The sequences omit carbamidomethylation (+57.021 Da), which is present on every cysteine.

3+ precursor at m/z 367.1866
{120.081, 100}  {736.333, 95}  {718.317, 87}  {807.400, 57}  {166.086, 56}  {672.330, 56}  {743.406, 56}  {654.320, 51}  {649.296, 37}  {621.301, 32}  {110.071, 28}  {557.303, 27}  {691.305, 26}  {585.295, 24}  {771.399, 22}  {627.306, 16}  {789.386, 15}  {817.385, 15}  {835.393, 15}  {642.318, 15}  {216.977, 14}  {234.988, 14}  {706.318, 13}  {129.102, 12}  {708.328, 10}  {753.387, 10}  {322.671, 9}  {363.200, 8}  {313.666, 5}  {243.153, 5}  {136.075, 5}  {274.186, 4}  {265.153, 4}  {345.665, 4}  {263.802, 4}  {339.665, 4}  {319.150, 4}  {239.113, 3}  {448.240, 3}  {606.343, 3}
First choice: HM(+15.99)RAHSVVF (0.99)
PTMs: oxidation on M2
Monoisotopic mass: 1098.5393 Da
Mass error: -1.2 ppm
Matched intensity: 66%
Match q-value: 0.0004
Protein: Zinc finger protein 516 (ZNF516, Q92618)
Position in protein: 1116-1124
Peak identities: 120.08 is imm F | 736.33 is b6 | 718.32 is b6-H2O | 807.40 is a7 | 166.09 is y1 | 672.33 is b6-CH4SO | 649.30 is b5 | 621.30 is a5 | 110.07 is imm H | 585.30 is b5-CH4SO | 771.40 is b7-CH4SO | 817.39 is b7-H2O | 835.39 is b7 | 708.33 is a6 | 265.15 is y2 | 448.24 is b4-CH4SO

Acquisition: Experimental condition: organism: Homo sapiens infected with Mycobacterium bovis BCG; strain: THP-1; material: macrophage-like cells (PMA-differentiated); treatment: infection with BCG-GFP; extract: HLA class I-bound peptides (W6/32 immunoprecipitation); fraction: pooled odd HPLC fractions. A protease was not used on the sample before the peptides were measured. Data acquired on Orbitrap Fusion Lumos.